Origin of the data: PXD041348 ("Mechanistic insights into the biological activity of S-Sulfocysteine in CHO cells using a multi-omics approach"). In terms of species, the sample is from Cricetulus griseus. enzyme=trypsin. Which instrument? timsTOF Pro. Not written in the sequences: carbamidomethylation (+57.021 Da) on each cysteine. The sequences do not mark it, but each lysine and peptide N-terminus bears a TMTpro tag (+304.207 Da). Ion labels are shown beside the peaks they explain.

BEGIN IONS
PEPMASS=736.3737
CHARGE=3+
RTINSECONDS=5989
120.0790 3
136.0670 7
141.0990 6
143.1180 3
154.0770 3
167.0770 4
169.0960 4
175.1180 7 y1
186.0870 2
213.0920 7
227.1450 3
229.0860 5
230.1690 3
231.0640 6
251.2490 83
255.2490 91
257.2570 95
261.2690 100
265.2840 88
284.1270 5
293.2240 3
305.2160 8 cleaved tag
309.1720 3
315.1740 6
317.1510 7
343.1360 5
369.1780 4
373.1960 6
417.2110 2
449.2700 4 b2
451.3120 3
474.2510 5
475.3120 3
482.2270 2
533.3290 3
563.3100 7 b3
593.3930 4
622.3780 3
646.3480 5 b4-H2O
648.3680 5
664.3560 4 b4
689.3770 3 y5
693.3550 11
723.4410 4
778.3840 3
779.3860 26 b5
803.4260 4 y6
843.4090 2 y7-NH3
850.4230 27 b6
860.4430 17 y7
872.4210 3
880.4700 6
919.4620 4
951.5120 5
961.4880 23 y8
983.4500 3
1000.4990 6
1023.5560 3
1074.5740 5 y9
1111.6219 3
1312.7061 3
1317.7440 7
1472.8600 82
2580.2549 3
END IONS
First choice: GSNTDAPDALTGNCLLQR
Confidence: 0.99
Competing matches: n/a
PTMs: only the fixed ones | Formula: C84[13C]7H152N26[15N]2O33S | Calculated mass: 2206.0973 Da | Error: +0.9 ppm | Explained intensity: 16% | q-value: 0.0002 | Neutral mass: 2206.099 Da | Order taken from the database: G1-S2, P7-A9, C14-Q17